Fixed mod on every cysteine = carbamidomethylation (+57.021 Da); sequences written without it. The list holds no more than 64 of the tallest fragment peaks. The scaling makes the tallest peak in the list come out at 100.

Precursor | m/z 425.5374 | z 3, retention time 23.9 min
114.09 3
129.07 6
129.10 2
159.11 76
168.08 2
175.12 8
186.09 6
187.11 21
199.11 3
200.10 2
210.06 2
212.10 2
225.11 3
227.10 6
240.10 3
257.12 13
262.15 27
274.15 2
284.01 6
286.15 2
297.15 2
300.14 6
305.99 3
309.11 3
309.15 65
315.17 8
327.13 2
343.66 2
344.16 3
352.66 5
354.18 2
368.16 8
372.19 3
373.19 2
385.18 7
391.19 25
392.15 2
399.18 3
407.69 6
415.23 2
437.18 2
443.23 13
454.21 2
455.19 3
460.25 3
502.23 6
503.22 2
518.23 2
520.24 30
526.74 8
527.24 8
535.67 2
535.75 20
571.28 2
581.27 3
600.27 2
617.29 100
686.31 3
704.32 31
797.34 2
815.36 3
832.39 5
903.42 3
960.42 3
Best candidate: SVQGAQSPEESR (confidence 99%)
PTMs: none; Molecular formula: C50H83N17O22; Calculated monoisotopic mass: 1273.5899 Da; Mass error: +0.4 ppm; Backbone bonds with an ion: 10 of 11; From protein: Phosphatidylinositol 4-phosphate 5-kinase-like protein 1 (PIP5KL1, Q5T9C9); Organism: Homo sapiens; Precursor neutral mass: 1273.590 Da
Peaks accounted for:
129.07 → internal-GA
159.11 → a2
175.12 → y1
186.09 → internal-QG
187.11 → b2
199.11 → internal-PE-CO
200.10 → internal-AQ
227.10 → internal-PE
257.12 → internal-QGA
262.15 → y2
297.15 → b3-H2O
300.14 → y5-H2O++
309.15 → y5++
315.17 → b3
343.66 → y6-H2O++
344.16 → internal-GAQS
352.66 → y6++
354.18 → b4-H2O
372.19 → b4
373.19 → y3-H2O
385.18 → internal-QGAQ
391.19 → y3
407.69 → y7-H2O++
415.23 → a5
443.23 → b5
502.23 → y4-H2O
520.24 → y4
535.75 → y10-H2O++
571.28 → b6
617.29 → y5
686.31 → y6-H2O
704.32 → y6
815.36 → y7-NH3
832.39 → y7
903.42 → y8

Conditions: Species: Homo sapiens. Digestion of the proteins employed trypsin. The data were collected using HCD fragmentation.